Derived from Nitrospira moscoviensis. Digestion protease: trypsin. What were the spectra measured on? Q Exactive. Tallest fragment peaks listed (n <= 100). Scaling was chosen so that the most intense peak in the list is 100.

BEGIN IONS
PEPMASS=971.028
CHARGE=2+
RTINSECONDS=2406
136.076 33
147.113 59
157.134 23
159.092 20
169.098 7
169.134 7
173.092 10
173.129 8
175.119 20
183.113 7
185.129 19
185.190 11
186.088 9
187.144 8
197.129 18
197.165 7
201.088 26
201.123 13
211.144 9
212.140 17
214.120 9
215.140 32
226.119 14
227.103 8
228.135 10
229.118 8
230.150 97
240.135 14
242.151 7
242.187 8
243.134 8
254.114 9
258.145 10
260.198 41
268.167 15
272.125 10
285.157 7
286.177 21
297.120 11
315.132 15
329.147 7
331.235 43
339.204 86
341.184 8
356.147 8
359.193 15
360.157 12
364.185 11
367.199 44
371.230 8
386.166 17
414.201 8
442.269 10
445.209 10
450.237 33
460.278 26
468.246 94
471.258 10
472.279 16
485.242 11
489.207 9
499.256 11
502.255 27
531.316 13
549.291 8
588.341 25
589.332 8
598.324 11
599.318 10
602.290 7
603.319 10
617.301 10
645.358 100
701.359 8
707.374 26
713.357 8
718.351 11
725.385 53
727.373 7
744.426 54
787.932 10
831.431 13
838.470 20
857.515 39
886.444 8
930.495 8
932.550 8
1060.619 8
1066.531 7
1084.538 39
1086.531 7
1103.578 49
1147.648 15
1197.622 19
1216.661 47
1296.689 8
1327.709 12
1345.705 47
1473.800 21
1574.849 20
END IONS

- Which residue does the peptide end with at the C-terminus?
  It is lysine (K).

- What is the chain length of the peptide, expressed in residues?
  Peptide length = 19 residues.

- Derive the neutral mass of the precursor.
  1940.041 Da, the result of (m/z minus 1.00728) times 2.

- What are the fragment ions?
  y1 +K 147.113
y2 +L 260.198
y3 +A 331.235
y4 +E 460.278
y5 +A 531.316
y6 +G 588.341
y7 +G 645.358
y8 +V 744.426
y9 +I 857.515
y11 +MD 1103.578
y12 +L 1216.661
y13 +E 1345.705
y14 +K 1473.800
y15 +T 1574.849
y15++ 787.932
b3 +[Gln->pyro-Glu]-QAA 254.114
b4 +I 367.199
b5 +T 468.246
b7 +KE 725.385
b8 +L 838.470
b10 +MD 1084.538
b11 +I 1197.622
b11++ 599.318
b12 +V 1296.689
y2-H2O 242.187
y4-H2O 442.269
b5-H2O 450.237
b7-H2O 707.374
b10-H2O 1066.531
a3 226.119
a4 339.204
int. AI-CO 157.134
int. AE-CO 173.092
int. AI 185.129
int. GGA 186.088
int. IT-CO 187.144
int. IT-H2O 197.129
int. AE 201.088
int. DI-CO 201.123
int. TK-H2O 212.140
int. VGG 214.120
int. IT 215.140
int. DI 229.118
int. TK 230.150
int. KE-H2O 240.135
int. EL 243.134
int. KE 258.145
int. AIT-H2O 268.167
int. AEA 272.125
int. VGGA 285.157
int. AIT 286.177
int. GGAE 315.132
int. GAEA 329.147
int. TKE-H2O 341.184
int. TKE 359.193
int. LMD 360.157
int. KEL 371.230
int. ITKE 472.279

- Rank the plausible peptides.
  [Gln->pyro-Glu]-QAAITKELMDIVGGAEALK
Est. probability: 0.99

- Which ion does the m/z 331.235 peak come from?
  m/z 331.235, ion y3, the last 3 residues (ALK), charge 1+.